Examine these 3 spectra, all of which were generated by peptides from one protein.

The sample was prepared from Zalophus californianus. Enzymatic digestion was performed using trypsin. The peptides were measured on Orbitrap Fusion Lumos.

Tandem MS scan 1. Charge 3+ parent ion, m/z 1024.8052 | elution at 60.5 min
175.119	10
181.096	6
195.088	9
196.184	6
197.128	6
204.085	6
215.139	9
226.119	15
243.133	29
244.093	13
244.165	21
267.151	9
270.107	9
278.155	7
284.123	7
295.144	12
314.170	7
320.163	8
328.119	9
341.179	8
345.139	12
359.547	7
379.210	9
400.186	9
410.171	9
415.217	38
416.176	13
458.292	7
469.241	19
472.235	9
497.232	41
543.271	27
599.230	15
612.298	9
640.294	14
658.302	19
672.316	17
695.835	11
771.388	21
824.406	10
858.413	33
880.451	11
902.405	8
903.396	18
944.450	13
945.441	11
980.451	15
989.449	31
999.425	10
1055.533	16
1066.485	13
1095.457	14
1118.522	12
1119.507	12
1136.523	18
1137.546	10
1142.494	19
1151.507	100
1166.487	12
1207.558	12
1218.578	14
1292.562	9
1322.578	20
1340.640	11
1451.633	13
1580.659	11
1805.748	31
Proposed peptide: LEATQDLPPSSGAPQEEDAFMSVEAGHMK
Confidence: 0.99
Annotation:
195.09 → int GH
215.14 → a2
226.12 → int PQ
243.13 → b2
244.09 → int QD
278.16 → y2
314.17 → b3
345.14 → int TQD
415.22 → b4
416.18 → int ATQD
472.24 → y4
497.23 → int PPSSGA
543.27 → b5
599.23 → int PQEED
640.29 → b6-H2O
658.30 → b6
672.32 → y6
771.39 → b7
858.41 → y8
903.40 → y16^2
989.45 → y9
1118.52 → y10-H2O
1119.51 → y10-NH3
1136.52 → y10
1142.49 → y22-H2O^2
1151.51 → y22^2
1207.56 → y11
1322.58 → y12
1451.63 → y13
1580.66 → y14
1805.75 → y16

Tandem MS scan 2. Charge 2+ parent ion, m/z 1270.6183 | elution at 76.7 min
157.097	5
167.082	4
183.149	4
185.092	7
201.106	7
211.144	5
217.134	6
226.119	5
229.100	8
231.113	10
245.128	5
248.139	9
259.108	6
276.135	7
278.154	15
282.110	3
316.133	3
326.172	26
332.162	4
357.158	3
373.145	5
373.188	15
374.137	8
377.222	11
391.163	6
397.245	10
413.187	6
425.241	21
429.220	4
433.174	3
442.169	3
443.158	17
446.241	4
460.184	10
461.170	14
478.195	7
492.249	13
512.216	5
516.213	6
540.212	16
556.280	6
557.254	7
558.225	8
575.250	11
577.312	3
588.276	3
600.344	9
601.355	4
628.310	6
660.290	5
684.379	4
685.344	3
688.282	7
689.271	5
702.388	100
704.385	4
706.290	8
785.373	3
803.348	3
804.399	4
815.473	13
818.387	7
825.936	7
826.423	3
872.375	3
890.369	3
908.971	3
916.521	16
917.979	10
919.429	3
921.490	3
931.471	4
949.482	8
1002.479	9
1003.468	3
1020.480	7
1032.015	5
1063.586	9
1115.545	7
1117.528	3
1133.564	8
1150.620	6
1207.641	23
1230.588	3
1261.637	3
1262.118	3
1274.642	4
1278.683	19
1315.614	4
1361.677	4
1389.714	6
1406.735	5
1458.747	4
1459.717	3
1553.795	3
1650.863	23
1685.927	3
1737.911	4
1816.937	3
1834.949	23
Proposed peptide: QFDSPMPSPFQAGSFTLPLDVMK
Confidence: 0.99
Annotation:
157.10 → int SP-CO
167.08 → int SP-H2O
183.15 → int LP-CO
185.09 → int SP
201.11 → int PM-CO
211.14 → int LP
217.13 → int PF-CO
229.10 → int PM
245.13 → int PF
248.14 → a2
259.11 → b2-NH3
276.14 → b2
278.15 → y2
316.13 → int SPM
326.17 → int PLD
332.16 → int SPF
373.19 → int PFQ
374.14 → b3-NH3
377.22 → y3
391.16 → b3
413.19 → int SPMP
425.24 → int PLDV
460.18 → b4-H2O
461.17 → b4-NH3
478.20 → b4
492.25 → y4
556.28 → int PLDVM
558.23 → b5-NH3
575.25 → b5
588.28 → int PFQAGS
628.31 → int PSPFQA
684.38 → y6-H2O
688.28 → b6-H2O
702.39 → y6
706.29 → b6
803.35 → b7
815.47 → y7
825.94 → y15^2
890.37 → b8
908.97 → y17-H2O^2
916.52 → y8
917.98 → y17^2
1032.02 → y19^2
1063.59 → y9
1150.62 → y10
1207.64 → y11
1262.12 → precursor-NH3^2
1278.68 → y12
1389.71 → y13-NH3
1406.74 → y13
1553.80 → y14
1650.86 → y15
1737.91 → y16
1816.94 → y17-H2O
1834.95 → y17

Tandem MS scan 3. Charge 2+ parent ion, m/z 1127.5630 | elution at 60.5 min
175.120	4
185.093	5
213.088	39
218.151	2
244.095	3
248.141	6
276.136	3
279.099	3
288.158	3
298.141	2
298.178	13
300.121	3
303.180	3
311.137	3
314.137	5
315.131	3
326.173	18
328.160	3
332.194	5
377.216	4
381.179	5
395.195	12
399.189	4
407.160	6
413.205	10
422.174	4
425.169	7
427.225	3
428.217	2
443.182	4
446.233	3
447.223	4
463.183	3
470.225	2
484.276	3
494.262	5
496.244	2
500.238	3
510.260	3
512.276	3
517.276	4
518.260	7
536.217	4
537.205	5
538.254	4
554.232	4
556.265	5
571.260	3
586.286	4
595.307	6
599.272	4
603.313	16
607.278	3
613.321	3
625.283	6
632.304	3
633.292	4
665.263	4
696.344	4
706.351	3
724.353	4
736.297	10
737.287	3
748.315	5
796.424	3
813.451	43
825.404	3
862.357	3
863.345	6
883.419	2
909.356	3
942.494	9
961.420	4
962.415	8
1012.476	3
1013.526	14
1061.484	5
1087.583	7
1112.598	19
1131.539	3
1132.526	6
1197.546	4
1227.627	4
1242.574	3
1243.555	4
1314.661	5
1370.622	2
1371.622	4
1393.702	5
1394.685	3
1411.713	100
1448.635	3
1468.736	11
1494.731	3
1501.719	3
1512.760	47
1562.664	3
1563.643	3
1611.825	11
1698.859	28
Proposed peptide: ETPDISVTPSDVAEPLPETTR
Confidence: 0.99
Annotation:
175.12 → y1
185.09 → int PS
213.09 → b2-H2O
288.16 → int SVT
298.14 → int AEP
298.18 → int VTP
300.12 → int PSD
314.14 → int TPD
326.17 → int PDI
377.22 → y3
399.19 → int PSDV
413.21 → int PDIS
425.17 → b4-H2O
443.18 → b4
470.23 → int PSDVA
512.28 → int PDISV
538.25 → b5-H2O
556.27 → b5
586.29 → y5-NH3
599.27 → int PSDVAE
603.31 → y5
613.32 → int PDISVT
625.28 → b6-H2O
724.35 → b7-H2O
796.42 → y7-NH3
813.45 → y7
825.40 → b8-H2O
942.49 → y8
1013.53 → y9
1112.60 → y10
1227.63 → y11
1314.66 → y12
1393.70 → y13-H2O
1394.69 → y13-NH3
1411.71 → y13
1512.76 → y14
1611.83 → y15
1698.86 → y16

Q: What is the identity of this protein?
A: Microtubule-associated protein (MAP2, A0A6J2CJF9).